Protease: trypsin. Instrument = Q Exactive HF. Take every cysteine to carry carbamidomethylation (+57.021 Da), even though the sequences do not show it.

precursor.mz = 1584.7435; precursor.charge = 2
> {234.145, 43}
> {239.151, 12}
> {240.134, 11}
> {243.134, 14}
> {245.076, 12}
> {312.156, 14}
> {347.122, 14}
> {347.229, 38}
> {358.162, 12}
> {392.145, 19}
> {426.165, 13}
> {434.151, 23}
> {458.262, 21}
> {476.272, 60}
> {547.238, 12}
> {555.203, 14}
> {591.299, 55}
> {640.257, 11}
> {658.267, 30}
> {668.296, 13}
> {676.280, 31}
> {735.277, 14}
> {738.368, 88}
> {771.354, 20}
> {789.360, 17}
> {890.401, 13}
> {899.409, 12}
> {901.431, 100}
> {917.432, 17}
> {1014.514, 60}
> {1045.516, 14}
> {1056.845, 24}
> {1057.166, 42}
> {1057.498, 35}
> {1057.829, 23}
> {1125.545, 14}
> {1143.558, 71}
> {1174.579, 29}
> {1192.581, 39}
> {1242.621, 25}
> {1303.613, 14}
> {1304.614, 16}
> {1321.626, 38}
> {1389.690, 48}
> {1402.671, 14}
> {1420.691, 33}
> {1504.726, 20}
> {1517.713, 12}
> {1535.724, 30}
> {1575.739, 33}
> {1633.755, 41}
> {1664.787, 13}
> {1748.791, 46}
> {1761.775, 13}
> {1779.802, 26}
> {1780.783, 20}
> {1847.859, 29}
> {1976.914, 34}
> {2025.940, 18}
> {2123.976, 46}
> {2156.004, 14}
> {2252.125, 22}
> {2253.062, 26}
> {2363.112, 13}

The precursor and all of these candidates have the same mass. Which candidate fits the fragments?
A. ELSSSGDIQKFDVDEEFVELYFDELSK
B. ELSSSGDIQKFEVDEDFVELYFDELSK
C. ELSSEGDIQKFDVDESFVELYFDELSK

Candidate B, ELSSSGDIQKFEVDEDFVELYFDELSK. Compare the matched b and y ions: 22 for A, 29 for B and 14 for C.

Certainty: 99%
Assigned peaks: 234.145 is y2, 243.134 is b2, 245.076 is int DE, 312.156 is b3-H2O, 347.122 is int SSGD, 347.229 is y3, 358.162 is int DEL, 392.145 is int EDF, 426.165 is int YFD, 458.262 is y4-H2O, 476.272 is y4, 591.299 is y5, 658.267 is b7-H2O, 676.280 is b7, 738.368 is y6, 771.354 is b8-H2O, 789.360 is b8, 890.401 is b16++, 899.409 is b9-H2O, 901.431 is y7, 917.432 is b9, 1014.514 is y8, 1045.516 is b10, 1125.545 is y9-H2O, 1143.558 is y9, 1174.579 is b11-H2O, 1192.581 is b11, 1242.621 is y10, 1303.613 is b12-H2O, 1304.614 is y21++, 1321.626 is b12, 1389.690 is y11, 1420.691 is b13, 1504.726 is y12, 1517.713 is b14-H2O, 1535.724 is b14, 1575.739 is parent-H2O++, 1633.755 is y13, 1748.791 is y14, 1761.775 is b16-H2O, 1779.802 is b16, 1847.859 is y15, 1976.914 is y16, 2025.940 is b18, 2123.976 is y17, 2363.112 is y19-NH3